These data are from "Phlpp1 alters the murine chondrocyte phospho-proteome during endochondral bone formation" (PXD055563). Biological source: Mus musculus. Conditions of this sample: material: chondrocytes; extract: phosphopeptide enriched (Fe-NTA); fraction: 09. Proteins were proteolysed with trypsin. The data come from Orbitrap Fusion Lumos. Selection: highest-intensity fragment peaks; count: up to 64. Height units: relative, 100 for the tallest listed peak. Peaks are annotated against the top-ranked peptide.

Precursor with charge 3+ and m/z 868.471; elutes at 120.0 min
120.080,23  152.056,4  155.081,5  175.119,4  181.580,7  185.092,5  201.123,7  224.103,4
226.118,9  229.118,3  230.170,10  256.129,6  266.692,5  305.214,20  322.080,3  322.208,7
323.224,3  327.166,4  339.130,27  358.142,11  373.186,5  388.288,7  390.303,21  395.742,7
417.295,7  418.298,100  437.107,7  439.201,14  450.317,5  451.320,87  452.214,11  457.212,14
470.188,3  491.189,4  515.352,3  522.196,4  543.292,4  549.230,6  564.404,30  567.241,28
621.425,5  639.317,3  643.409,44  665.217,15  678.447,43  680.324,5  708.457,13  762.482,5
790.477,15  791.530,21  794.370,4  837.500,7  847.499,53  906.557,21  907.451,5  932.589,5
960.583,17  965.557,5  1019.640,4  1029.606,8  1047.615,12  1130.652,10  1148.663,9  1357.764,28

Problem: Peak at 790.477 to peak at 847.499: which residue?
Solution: With a residue mass of 57.021, glycine (G) matches the gap of 57.022.

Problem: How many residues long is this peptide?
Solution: The peptide has 18 residues.

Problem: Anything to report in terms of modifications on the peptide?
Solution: Yes. What should be reported: a TMTpro tag on the N-terminus, phosphorylation on S11 and a TMTpro tag on K18.

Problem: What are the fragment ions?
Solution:
451.32: y1 +K(tmtpro)
564.40: y2 +I
678.45: y3 +N
791.53: y4 +I
906.56: y5 +D
1019.64: y6 +L
418.30: b1 +(tmtpro)-L
515.35: b2 +P
643.41: b3 +Q
790.48: b4 +F
847.50: b5 +G
960.58: b6 +I
1047.62: b7 +S
1148.66: b8 +T
1357.76: y10-H3PO4
1029.61: b7-H2O
1130.65: b8-H2O
390.30: a1
762.48: a4
932.59: a6
155.08: int PG
201.12: int IS
226.12: int PQ
229.12: int DL
256.13: int TPG
322.08: int PGS(ph)
373.19: int PQF
437.11: int PGS(ph)D
543.29: int PQFGI
665.22: int PGS(ph)DLD
120.08: imm(F)
305.21: intact tag

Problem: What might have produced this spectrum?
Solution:
1. (tmtpro)-LPQFGISTPGS(ph)DLDINIK(tmtpro) (0.95)

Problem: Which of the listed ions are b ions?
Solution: b1, b2, b3, b4, b5, b6, b7 and b8.

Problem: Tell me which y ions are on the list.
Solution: y1, y2, y3, y4, y5 and y6.

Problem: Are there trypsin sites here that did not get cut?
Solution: It has none.